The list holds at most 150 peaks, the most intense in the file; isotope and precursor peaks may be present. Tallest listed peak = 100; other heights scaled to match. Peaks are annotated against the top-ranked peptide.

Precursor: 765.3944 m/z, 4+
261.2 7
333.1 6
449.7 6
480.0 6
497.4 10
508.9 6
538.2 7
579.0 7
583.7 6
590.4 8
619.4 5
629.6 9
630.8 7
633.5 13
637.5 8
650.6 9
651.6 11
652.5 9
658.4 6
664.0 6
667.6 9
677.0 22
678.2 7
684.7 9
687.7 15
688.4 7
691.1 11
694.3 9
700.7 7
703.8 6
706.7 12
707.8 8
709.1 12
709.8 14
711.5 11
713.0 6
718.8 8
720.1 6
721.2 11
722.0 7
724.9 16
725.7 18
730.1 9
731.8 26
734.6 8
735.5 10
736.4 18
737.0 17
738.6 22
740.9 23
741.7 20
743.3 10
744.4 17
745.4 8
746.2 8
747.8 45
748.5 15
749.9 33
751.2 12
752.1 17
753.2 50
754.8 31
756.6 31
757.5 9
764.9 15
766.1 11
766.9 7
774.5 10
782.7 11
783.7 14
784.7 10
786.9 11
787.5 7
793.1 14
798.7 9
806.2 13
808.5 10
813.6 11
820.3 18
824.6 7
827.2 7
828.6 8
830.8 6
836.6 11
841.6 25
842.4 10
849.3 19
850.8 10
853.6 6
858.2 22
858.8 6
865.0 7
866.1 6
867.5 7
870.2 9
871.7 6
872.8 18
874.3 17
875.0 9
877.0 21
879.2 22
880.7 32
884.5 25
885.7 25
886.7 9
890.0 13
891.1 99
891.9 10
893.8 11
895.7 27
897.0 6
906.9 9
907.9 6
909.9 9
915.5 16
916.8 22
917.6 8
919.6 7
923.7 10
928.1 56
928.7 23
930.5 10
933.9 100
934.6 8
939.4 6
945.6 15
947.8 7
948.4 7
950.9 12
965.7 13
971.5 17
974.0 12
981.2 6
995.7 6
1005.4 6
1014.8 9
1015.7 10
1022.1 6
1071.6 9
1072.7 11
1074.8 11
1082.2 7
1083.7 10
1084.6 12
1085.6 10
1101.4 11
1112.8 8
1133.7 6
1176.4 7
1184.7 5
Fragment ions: y7 744.4, y10 915.5, y12 1071.6, y13 1184.7, y15 2+ 706.7, y17 2+ 813.6, y18 2+ 849.3, y20 2+ 974.0, y27 3+ 933.9, b2 261.2, b14 2+ 824.6, b19 2+ 1072.7, y7 isotope 745.4
Proposed peptide: M(ox)LEFEQGFNHLATLKVIGVGGGGNNAVNR - 98%
PTMs: oxidation on M1
Precursor error: +1.0 ppm
Share of listed intensity explained: 12%
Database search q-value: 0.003

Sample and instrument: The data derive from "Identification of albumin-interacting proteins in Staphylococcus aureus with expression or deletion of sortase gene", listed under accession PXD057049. Sample from Staphylococcus aureus. Sample conditions: genotype: srtA deletion; treatment: albumin bait; extract: albumin pull-down. Enzymatic digestion was performed using trypsin. Spectra from LTQ Orbitrap Elite, fragmentation method CID. Low-resolution MS/MS; allow 0.5 m/z on fragment masses.